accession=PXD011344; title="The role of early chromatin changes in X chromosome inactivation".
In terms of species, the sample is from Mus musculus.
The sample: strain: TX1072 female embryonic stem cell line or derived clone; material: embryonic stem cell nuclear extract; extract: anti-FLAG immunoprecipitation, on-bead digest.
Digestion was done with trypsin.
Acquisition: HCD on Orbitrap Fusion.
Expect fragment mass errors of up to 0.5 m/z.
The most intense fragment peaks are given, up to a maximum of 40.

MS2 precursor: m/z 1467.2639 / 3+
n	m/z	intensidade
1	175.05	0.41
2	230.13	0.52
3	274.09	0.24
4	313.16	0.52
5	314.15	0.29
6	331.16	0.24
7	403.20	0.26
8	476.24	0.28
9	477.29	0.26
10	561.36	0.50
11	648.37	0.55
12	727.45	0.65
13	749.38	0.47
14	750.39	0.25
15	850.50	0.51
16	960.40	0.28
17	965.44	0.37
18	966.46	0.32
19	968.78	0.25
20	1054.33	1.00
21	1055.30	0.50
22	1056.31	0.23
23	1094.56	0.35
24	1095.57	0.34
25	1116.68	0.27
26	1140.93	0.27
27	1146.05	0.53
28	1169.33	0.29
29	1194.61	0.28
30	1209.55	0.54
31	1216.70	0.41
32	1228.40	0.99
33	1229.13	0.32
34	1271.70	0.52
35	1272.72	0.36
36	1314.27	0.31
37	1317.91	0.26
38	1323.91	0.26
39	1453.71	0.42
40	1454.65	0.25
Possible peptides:
#1 TQTYPTDWSDDESNNPFSSTDANGDSNPFDEDTTSGTEVR (high, 90%)
Modifications: none | Calculated monoisotopic mass: 4398.7705 Da | Precursor error: -0.1 ppm | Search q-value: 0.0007 | From protein: Protein kinase C and casein kinase substrate in neurons protein 2 (Pacsin2, Q9WVE8) | Species: Mus musculus | Measured neutral mass: 4398.770 Da
Matched peaks: y13 2+ at 727.45, y6 at 648.37, y11 at 1209.55, b2 at 230.13, b3-H2O at 313.16, y8 at 850.50, y5 at 561.36, y7 at 749.38, y13 at 1453.71, y1 at 175.05, y9 at 965.44, y10 at 1094.56, b4-H2O at 476.24, y3 at 403.20, y25 2+ at 1323.91, y7 iso1 at 750.39, y13 iso1 at 1454.65, b3 at 331.16, y2 at 274.09